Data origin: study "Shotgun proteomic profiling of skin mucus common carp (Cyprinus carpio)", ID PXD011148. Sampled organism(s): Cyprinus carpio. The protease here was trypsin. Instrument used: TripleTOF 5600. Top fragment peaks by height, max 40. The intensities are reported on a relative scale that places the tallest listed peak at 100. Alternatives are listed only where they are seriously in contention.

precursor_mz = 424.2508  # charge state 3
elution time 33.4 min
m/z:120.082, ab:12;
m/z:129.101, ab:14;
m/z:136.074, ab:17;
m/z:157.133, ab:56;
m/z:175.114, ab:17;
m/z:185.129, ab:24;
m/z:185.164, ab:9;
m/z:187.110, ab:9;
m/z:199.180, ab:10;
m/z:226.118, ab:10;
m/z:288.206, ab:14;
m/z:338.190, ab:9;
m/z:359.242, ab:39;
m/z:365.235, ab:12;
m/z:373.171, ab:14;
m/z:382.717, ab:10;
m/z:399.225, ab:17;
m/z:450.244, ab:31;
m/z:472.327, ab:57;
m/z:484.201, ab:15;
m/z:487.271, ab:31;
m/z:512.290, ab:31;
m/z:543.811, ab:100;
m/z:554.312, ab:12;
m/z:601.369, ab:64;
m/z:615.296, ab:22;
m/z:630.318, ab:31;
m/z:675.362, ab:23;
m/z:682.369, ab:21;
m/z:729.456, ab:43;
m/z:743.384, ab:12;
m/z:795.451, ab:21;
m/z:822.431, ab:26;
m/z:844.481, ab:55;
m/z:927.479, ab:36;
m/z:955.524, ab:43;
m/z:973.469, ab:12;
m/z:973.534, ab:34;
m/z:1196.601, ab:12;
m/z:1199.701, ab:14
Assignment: ALIEDKEIAIR, almost certain
Mods: none
Formula: C56H99N15O18
Monoisotopic mass: 1269.7293 Da
Bonds covered: 9 of 10
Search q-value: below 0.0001
Precursor neutral mass: 1269.731 Da
Peak annotations: {"157.133": "a2", "185.129": "b2", "288.206": "y2", "359.242": "y3", "365.235": "y6 2+", "373.171": "int EDK", "472.327": "y4", "487.271": "y8 2+", "543.811": "y9 2+", "601.369": "y5", "729.456": "y6", "844.481": "y7", "955.524": "y8-H2O", "973.534": "y8", "1199.701": "y10"}